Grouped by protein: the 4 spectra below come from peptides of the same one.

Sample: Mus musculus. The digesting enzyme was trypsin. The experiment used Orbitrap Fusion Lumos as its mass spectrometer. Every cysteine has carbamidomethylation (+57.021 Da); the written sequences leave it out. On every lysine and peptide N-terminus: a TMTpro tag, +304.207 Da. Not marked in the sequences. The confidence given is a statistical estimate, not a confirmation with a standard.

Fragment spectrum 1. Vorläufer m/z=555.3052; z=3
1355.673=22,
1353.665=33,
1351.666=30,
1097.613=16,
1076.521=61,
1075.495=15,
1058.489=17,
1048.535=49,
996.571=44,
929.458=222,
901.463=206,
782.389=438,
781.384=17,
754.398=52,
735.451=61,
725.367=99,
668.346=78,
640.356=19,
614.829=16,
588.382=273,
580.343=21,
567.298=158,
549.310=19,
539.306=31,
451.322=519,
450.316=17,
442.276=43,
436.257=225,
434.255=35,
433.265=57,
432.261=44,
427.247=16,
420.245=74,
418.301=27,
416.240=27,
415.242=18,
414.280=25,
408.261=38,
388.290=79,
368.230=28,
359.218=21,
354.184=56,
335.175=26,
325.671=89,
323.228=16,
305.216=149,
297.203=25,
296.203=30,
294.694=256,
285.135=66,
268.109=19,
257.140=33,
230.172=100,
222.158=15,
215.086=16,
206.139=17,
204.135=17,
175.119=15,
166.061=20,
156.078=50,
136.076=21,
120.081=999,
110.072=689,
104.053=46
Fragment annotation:
- y1 +K, 451.32
- y2 +H, 588.38
- y2++, 294.69
- y3 +F, 735.45
- y3++, 368.23
- y6 +GGF, 996.57
- y7 +T, 1097.61
- y7++, 549.31
- y8++ +M, 614.83
- b1 +M, 436.26
- b2 +M, 567.30
- b3 +T, 668.35
- b4 +G, 725.37
- b5 +G, 782.39
- b6 +F, 929.46
- b7 +F, 1076.52
- a1, 408.26
- a2, 539.31
- a3, 640.36
- a5, 754.40
- a6, 901.46
- a7, 1048.54
- internal FH-CO, 257.14
- internal FH, 285.14
- M immonium, 104.05
- H immonium, 110.07
- F immonium, 120.08
- whole tag, 305.22
Proposed peptide: MMTGGFFHK (0.99)

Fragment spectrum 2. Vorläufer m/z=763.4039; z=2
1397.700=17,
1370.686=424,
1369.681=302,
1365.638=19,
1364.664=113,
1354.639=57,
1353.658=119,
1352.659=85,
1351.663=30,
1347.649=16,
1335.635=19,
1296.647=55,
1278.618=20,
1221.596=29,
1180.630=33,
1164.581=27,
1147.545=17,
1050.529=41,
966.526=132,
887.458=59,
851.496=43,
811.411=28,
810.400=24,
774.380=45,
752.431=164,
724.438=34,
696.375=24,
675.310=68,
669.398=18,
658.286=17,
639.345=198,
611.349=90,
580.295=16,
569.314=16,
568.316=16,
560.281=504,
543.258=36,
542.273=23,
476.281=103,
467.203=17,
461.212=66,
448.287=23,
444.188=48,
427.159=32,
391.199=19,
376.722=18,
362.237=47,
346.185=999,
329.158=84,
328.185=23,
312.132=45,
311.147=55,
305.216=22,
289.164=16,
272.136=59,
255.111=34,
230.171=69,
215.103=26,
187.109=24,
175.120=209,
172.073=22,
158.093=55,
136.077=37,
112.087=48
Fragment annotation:
- y1 +R, 175.12
- y2 +N, 289.16
- y3 +G, 346.19
- y4 +D, 461.21
- y5 +V, 560.28
- y6 +D, 675.31
- y7 +V, 774.38
- y8 +L, 887.46
- y9 +Y, 1050.53
- y10 +N, 1164.58
- b1 +G, 362.24
- b2 +N, 476.28
- b3 +Y, 639.35
- b4 +L, 752.43
- b5 +V, 851.50
- b6 +D, 966.53
- b8 +VD, 1180.63
- y1-NH3, 158.09
- y2-NH3, 272.14
- y3-NH3, 329.16
- y4-NH3, 444.19
- y5-H2O, 542.27
- y5-NH3, 543.26
- y6-NH3, 658.29
- y10-NH3, 1147.55
- a2, 448.29
- a3, 611.35
- a4, 724.44
- internal GN, 172.07
- internal VD-CO, 187.11
- internal VD, 215.10
- internal NYL, 391.20
- R-NH3 immonium, 112.09
- Y immonium, 136.08
- whole tag, 305.22
Proposed peptide: GNYLVDVDGNR (0.99)

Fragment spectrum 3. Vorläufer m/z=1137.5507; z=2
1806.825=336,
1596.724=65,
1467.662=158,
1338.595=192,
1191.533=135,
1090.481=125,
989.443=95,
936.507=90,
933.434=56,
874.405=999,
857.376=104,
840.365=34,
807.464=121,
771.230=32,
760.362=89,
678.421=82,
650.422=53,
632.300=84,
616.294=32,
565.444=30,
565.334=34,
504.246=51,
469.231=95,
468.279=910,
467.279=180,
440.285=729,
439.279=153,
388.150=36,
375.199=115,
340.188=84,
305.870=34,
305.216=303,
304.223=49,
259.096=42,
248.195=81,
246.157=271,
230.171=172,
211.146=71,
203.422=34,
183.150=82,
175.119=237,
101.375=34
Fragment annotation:
- y1 +R, 175.12
- y2 +A, 246.16
- y3 +E, 375.20
- y4 +E, 504.25
- y5 +Q, 632.30
- y6 +Q, 760.36
- y7 +N, 874.41
- y8 +D, 989.44
- y9 +T, 1090.48
- y10 +T, 1191.53
- y11 +F, 1338.60
- y12 +E, 1467.66
- y15 +PLE, 1806.83
- b1 +Y, 468.28
- b2 +P, 565.33
- b3 +L, 678.42
- b4 +E, 807.46
- b5 +E, 936.51
- y7-NH3, 857.38
- a1, 440.29
- a3, 650.42
- internal PL-CO, 183.15
- internal PL, 211.15
- internal EE, 259.10
- internal PLE, 340.19
- internal PLEE, 469.23
- whole tag, 305.22
Proposed peptide: YPLEEFTTDNQQEEAR (0.99)

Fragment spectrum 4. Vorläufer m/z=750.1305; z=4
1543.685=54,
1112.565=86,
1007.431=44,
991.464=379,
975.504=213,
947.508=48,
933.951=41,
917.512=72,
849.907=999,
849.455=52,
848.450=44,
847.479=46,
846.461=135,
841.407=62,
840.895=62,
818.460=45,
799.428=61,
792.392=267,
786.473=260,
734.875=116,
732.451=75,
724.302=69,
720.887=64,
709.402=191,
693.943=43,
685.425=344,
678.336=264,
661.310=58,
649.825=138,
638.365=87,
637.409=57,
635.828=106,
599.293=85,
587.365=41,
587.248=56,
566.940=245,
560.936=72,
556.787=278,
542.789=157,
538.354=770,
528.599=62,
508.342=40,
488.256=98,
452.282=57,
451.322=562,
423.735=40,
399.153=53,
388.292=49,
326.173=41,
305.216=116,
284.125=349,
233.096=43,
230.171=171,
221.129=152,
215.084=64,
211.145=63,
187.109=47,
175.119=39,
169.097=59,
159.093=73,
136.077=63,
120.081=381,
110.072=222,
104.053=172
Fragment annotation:
- y1 +K, 451.32
- y2 +S, 538.35
- y3 +F, 685.43
- y4 +T, 786.47
- y5 +M, 917.51
- b1 +F, 452.28
- b2 +W, 638.37
- b3 +A, 709.40
- b4 +H, 846.46
- b4++, 423.74
- b5 +E, 975.50
- b5++, 488.26
- b6 +H, 1112.57
- b6++, 556.79
- b7++ +W, 649.83
- b8++ +G, 678.34
- b9++ +L, 734.88
- b10++ +D, 792.39
- b10+++, 528.60
- b11++ +D, 849.91
- b11+++, 566.94
- b12+++ +P, 599.29
- b13++ +A, 933.95
- b14++ +D, 991.46
- b14+++, 661.31
- b11-H2O++, 840.90
- a5, 947.51
- internal PA, 169.10
- internal MT-H2O, 215.08
- internal MT, 233.10
- internal DPA, 284.13
- internal DDPA, 399.15
- M immonium, 104.05
- H immonium, 110.07
- F immonium, 120.08
- W immonium, 159.09
- whole tag, 305.22
Proposed peptide: FWAHEHWGLDDPADVMTFSK (0.99)

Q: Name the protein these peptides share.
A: 4-aminobutyrate aminotransferase, mitochondrial (Abat, P61922).

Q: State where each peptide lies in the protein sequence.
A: GNYLVDVDGNR (82-92), YPLEEFTTDNQQEEAR (253-268), FWAHEHWGLDDPADVMTFSK (338-357), MMTGGFFHK (359-367).

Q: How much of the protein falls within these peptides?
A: 11% (56 of 500 residues).